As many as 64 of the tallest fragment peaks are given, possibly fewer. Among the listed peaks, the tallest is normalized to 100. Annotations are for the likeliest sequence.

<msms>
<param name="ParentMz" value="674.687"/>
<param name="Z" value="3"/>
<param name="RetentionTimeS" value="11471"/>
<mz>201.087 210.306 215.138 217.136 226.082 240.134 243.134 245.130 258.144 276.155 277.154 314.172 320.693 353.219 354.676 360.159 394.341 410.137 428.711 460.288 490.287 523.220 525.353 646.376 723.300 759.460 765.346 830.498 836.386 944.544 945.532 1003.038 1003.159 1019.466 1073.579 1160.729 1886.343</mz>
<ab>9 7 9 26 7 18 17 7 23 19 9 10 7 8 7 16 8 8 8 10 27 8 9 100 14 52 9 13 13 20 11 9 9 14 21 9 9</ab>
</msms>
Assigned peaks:
276.16  y2
490.29  y4
646.38  y6
759.46  y7
830.50  y8
944.54  y9
1073.58  y10
245.13  b2
360.16  b3
523.22  b4
765.35  b6
836.39  b7
258.14  y2-H2O
217.14  a2
201.09  internal EA
215.14  internal TI
243.13  internal IE
277.15  internal YI
314.17  internal IEA
410.14  internal MDY
Peptide candidates:
  LMDYIEALENALGVTIEK (confidence 99%)
PTMs: none | Molecular formula: C90H148N20O30S | Calculated mass: 2021.0391 Da | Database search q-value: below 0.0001 | Species: Chlorobaculum tepidum | Residues the ladder does not order: L1-M2, I5-E6, G13-V14, T15-I16, E17-K18

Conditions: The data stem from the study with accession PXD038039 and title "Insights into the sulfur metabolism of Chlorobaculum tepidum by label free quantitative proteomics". Sample source (organism): Chlorobaculum tepidum TLS. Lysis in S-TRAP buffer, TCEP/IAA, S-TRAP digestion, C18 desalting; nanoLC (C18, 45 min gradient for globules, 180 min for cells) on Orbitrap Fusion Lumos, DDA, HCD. Protease for the digest: trypsin. Which fragmentation method? HCD.